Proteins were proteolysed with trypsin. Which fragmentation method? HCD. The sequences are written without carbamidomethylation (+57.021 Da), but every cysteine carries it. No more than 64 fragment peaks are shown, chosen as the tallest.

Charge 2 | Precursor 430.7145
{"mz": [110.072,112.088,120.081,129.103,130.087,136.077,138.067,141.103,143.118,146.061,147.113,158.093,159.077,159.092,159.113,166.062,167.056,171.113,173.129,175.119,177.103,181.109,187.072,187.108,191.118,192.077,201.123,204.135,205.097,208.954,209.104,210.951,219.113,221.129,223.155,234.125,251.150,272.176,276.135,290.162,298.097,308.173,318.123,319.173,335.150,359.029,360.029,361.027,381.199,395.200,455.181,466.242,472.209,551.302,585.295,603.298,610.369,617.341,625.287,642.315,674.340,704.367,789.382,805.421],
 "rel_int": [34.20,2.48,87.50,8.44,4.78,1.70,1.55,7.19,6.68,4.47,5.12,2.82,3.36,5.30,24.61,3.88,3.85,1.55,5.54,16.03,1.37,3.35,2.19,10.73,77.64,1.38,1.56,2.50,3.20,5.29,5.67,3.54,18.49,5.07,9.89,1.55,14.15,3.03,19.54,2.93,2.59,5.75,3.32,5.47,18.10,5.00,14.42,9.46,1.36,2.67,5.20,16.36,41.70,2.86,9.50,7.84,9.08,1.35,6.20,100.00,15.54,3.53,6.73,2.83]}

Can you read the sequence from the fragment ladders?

The neutral mass of the precursor (m/z 430.7145, 2+) is 859.414 Da.

The y-ion series, read from the C-terminus, with a start of 19.018 (water plus a proton):
y1 175.119: +156.101 = R
y2 335.150: +160.031 = C(+57.02)
y3 472.209: +137.059 = H
y4 585.295: +113.086 = L/I
y5 642.315: +57.020 = G
y6 789.382: +147.067 = F
Interval from the last y ion to the full peptide (MH+): 71.04 = A

b series | from N-terminus | start H+ (1.007):
b2 219.113: +218.106 = perhaps A + F (order unknown)
b3 276.135: +57.022 = G

Peptide: AFGLHCR | calculated mass: 859.412 Da. The mass differences alone cannot distinguish L from I.

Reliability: confident
What each peak is:
mz,ion
175.119,y1
335.150,y2
472.209,y3
585.295,y4
642.315,y5
789.382,y6
395.200,y6(2+)
219.113,b2
276.135,b3
158.093,y1-NH3
318.123,y2-NH3
455.181,y3-NH3
625.287,y5-NH3
191.118,a2
143.118,internal GL-CO
171.113,internal GL
177.103,internal FG-CO
205.097,internal FG
223.155,internal LH-CO
251.150,internal LH
298.097,internal HC
308.173,internal GLH
110.072,imm. H
112.088,imm. R-NH3
120.081,imm. F